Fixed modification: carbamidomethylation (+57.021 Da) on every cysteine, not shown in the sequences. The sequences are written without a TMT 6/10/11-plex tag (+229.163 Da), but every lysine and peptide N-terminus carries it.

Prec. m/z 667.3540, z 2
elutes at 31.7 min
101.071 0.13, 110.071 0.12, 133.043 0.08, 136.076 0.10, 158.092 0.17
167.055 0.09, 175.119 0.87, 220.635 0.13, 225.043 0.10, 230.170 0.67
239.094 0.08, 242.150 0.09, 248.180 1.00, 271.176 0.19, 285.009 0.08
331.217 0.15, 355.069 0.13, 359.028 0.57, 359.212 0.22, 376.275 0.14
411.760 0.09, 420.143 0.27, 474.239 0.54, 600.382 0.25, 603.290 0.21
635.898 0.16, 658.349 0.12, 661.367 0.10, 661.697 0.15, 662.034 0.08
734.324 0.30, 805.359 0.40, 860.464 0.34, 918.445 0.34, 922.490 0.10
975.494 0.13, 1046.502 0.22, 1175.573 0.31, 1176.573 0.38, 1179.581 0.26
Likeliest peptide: EDMEALQLR (0.99)
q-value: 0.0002; Order not shown by the fragments: M3-E4
Ions assigned: 175.119: y1 | 600.382: y5 | 860.464: y7 | 975.494: y8 | 359.212: b1 | 474.239: b2 | 734.324: b4 | 805.359: b5 | 918.445: b6 | 1046.502: b7 | 158.092: y1-NH3 | 271.176: y2-NH3 | 331.217: a1 | 658.349: p-H2O++ | 242.150: int LQ | 101.071: imm(Q) | 230.170: intact tag

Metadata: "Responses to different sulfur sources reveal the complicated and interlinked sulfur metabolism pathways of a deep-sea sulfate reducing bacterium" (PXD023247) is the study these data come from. organism=Oceanidesulfovibrio marinus. Conditions of this sample: run type: fraction series; strain: CS1; material: cells. Digest: trypsin. Which instrument and fragmentation? Q Exactive Plus and HCD.